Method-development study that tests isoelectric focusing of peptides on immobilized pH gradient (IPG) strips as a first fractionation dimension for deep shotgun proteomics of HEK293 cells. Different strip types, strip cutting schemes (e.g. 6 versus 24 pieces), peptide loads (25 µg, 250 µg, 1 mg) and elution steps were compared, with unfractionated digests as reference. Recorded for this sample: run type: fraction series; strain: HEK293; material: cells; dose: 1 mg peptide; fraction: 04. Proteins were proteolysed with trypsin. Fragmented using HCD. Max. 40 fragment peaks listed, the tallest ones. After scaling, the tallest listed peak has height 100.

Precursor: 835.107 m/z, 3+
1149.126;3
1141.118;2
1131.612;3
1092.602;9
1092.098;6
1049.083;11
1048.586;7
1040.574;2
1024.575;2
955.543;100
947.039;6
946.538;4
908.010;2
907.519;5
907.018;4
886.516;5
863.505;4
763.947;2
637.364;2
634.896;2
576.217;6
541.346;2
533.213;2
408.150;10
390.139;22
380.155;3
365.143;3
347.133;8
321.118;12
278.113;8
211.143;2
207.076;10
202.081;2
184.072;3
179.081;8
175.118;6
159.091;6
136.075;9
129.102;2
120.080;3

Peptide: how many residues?
Peptide length = 21 residues.

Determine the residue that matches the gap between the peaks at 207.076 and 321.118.
The residue mass of asparagine (N) is 114.043, which matches the gap of 114.042.

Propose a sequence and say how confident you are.
[+43.0058]-YNSWPSSLQELLRPTFPGVIR
Match confidence: 99%

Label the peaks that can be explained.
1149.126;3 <y20^2>
1141.118;2 <?>
1131.612;3 <?>
1092.602;9 <y19^2 iso1>
1092.098;6 <y19^2>
1049.083;11 <y18^2 iso1>
1048.586;7 <y18^2>
1040.574;2 <?>
1024.575;2 <?>
955.543;100 <y17^2>
947.039;6 <y17-NH3^2>
946.538;4 <y17-H2O^2>
908.010;2 <?>
907.519;5 <y16^2 iso1>
907.018;4 <y16^2>
886.516;5 <y8>
863.505;4 <y15^2>
763.947;2 <?>
637.364;2 <?>
634.896;2 <y11^2>
576.217;6 <b4-H2O>
541.346;2 <y5>
533.213;2 <?>
408.150;10 <b3>
390.139;22 <b3-H2O>
380.155;3 <a3>
365.143;3 <?>
347.133;8 <?>
321.118;12 <b2>
278.113;8 <?>
211.143;2 <?>
207.076;10 <b1>
202.081;2 <NS internal>
184.072;3 <NS-H2O internal>
179.081;8 <a1>
175.118;6 <y1>
159.091;6 <imm. W>
136.075;9 <imm. Y>
129.102;2 <?>
120.080;3 <imm. F>

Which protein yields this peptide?
UDP-glucose:glycoprotein glucosyltransferase 1 (UGGT1, Q9NYU2), residues 470 to 490.

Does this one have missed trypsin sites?
Missed sites: 0.

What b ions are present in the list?
b1, b2 and b3.